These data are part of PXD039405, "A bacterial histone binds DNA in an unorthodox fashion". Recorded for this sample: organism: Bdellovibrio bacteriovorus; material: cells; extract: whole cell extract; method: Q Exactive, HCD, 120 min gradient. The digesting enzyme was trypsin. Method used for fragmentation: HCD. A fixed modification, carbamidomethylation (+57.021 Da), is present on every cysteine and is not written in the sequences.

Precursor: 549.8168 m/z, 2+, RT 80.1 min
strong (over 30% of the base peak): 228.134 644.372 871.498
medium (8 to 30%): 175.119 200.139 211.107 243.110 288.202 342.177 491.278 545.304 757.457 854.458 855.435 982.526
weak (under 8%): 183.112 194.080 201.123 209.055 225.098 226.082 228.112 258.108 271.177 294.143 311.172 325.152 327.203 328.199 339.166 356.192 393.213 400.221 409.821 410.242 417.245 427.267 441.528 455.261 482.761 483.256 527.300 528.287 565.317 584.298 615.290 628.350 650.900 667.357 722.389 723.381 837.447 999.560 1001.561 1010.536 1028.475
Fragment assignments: 175.119 [y1] | 288.202 [y2] | 417.245 [y3] | 545.304 [y4] | 644.372 [y5] | 757.457 [y6] | 871.498 [y7] | 999.560 [y8] | 228.134 [b2] | 342.177 [b3] | 455.261 [b4] | 271.177 [y2-NH3] | 400.221 [y3-NH3] | 982.526 [y8-NH3] | 491.278 [y8-H2O^2+] | 211.107 [b2-NH3] | 325.152 [b3-NH3] | 200.139 [a2] | 427.267 [a4] | 243.110 [int QN] | 258.108 [int QE] | 327.203 [int NIV] | 356.192 [int QNI]
Rank 1: VQNIVQELR
Probability: 0.99
Formula: C47H83N15O15; Monoisotopic mass: 1097.6193 Da; Error: -0.2 ppm; Intensity explained: 80%; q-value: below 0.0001; Order not shown by the fragments: none